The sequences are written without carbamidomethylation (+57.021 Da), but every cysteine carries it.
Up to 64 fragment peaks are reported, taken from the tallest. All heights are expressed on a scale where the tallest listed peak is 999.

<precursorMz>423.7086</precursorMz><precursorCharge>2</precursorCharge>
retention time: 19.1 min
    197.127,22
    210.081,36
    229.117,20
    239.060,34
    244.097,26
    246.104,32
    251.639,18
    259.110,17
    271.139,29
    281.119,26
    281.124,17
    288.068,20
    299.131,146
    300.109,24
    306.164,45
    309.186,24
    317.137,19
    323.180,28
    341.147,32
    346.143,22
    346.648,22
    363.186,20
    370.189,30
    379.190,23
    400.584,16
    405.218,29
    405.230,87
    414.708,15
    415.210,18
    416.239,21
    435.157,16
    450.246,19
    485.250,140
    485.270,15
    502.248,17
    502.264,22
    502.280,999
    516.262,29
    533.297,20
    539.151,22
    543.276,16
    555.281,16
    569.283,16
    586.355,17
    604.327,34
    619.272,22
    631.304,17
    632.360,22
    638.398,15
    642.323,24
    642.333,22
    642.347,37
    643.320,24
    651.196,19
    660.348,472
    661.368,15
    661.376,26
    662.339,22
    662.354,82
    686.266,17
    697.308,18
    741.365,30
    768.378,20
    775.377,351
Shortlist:
- ADGTPVMR, almost certain
Mods: none
Formula: C34H59N11O12S
Share of listed intensity explained: 62%
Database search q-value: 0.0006
Protein match: LURP-one-related family protein (NEF87_001768, A0ABY6HQ68)
Position in protein: 139-146
Taxon: Candidatus Lokiarchaeum
Observed mass: 845.403 Da
Stretches of unproven order: M7-R8
Ion assignments:
| m/z | ion |
|---|---|
| 197.127 | internal-PV |
| 244.097 | b3 |
| 306.164 | y2 |
| 379.190 | y7-H2O^2+ |
| 405.230 | y3 |
| 414.708 | precursor-H2O^2+ |
| 485.250 | y4-NH3 |
| 502.280 | y4 |
| 642.333 | y6-H2O |
| 643.320 | y6-NH3 |
| 660.348 | y6 |
| 775.377 | y7 |

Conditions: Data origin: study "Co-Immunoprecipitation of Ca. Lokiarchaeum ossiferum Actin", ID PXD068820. Sample source (organism): Candidatus Lokiarchaeum ossiferum. Experimental condition: material: formaldehyde-crosslinked cell lysate; treatment: anti-Lokiactin antibody pull-down; extract: immunoprecipitation, on-bead digest. Protein cleavage by trypsin. The instrument used was timsTOF HT.